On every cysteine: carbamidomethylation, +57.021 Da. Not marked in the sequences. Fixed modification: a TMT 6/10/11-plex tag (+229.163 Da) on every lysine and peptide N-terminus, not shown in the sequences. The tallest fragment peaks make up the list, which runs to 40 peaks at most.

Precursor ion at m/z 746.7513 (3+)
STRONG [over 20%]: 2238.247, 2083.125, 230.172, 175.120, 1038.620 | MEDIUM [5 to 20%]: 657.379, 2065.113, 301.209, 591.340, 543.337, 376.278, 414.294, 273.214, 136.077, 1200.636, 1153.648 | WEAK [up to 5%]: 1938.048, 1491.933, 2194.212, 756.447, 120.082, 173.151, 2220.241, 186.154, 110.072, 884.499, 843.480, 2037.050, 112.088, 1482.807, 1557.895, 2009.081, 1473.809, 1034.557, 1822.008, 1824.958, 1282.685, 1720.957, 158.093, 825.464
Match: ALENVSLEDKYTLER
Assignment confidence: 0.99
Mods: only the fixed ones; Formula: C93[13C]8H166N22[15N]2O32; Mass error: +0.5 ppm; Share of listed intensity explained: 71%; Bond coverage: 13 of 14; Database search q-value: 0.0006; Organism: Cupriavidus necator; Measured neutral mass: 2237.232 Da; Order taken from the database: L13-E14
Interpreted peaks: immonium R-NH3 at 112.088, immonium Y at 136.077, y1-NH3 at 158.093, y1 at 175.120, intact tag at 230.172, a1 at 273.214, b1 at 301.209, b2 at 414.294, b3 at 543.337, b4 at 657.379, b5 at 756.447, b6-H2O at 825.464, b6 at 843.480, y6 at 1038.620, y7 at 1153.648, b9 at 1200.636, y8 at 1282.685, y10 at 1482.807, b10 at 1557.895, b11 at 1720.957, b12 at 1822.008, y13 at 1824.958, y14 at 1938.048, parent at 2238.247

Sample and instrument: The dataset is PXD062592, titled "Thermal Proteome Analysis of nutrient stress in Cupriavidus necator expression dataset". Source organism: Cupriavidus necator H16. Sample conditions: strain: H16; material: cells. The protease here was trypsin. The instrument was Q Exactive. Processing: isotope clusters collapsed and converted to charge 1; other peaks left as measured.